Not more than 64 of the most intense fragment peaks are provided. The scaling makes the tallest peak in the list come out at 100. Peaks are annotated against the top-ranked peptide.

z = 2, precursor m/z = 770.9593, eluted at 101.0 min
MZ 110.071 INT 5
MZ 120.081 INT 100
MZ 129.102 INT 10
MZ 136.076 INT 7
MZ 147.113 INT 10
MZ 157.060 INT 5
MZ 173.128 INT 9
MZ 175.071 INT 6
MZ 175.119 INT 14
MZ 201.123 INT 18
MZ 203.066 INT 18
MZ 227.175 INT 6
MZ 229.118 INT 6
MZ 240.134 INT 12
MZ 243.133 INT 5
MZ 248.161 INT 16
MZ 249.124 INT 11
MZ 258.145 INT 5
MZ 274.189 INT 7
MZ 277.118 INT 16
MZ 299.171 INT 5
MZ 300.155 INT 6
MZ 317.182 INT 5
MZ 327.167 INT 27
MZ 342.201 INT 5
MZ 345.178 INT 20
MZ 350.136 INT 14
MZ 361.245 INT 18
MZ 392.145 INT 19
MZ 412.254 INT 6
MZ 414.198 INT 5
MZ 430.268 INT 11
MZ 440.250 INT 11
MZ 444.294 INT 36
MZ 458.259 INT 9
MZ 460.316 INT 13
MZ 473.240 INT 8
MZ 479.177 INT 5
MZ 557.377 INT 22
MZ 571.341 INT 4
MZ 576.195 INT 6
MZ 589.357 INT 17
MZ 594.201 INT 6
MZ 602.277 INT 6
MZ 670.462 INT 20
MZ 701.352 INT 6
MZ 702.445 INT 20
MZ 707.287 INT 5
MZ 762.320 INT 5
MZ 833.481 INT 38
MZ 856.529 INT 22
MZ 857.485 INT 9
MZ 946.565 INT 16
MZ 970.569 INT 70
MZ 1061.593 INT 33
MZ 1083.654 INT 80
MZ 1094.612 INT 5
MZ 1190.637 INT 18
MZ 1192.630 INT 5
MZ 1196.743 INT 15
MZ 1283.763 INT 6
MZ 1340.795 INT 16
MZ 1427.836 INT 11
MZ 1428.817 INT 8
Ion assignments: 1083.654: y9 | 970.569: y8 | 444.294: y4 | 327.167: b4-H2O | 856.529: y7 | 557.377: y5 | 670.462: y6 | 345.178: b4 | 201.123: b2 | 1340.795: y12 | 1196.743: y10 | 175.119: y1 | 240.134: b3-H2O | 440.250: b5-H2O | 430.268: a5 | 1427.836: y13 | 173.128: a2 | 458.259: b5 | 274.189: y2 | 227.175: internal-IL | 1283.763: y11 | 300.155: internal-E[Carbamidomethyl]L | 414.198: internal-LNE[Carbamidomethyl] | 258.145: b3 | 317.182: a4 | 571.341: b6
Interpretation: ISGSILNE[Carbamidomethyl]LIGLVR (very likely)
Molecular formula: C68H121N19O21
Calculated mass: 1539.8984 Da
Precursor mass error: +3.6 ppm
Matched intensity: 48%
Cleavages seen: 12 of 13
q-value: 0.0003
Species: Homo sapiens
Order not shown by the fragments: G11-L12

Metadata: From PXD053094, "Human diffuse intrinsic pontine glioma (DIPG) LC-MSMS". The sample was sourced from Homo sapiens. The sample: material: anti-Flag immunoprecipitate from whole-cell lysate; extract: Flag affinity pull-down, SDS-PAGE gel bands. Digestion enzyme: trypsin. Setup: Q Exactive HF, HCD.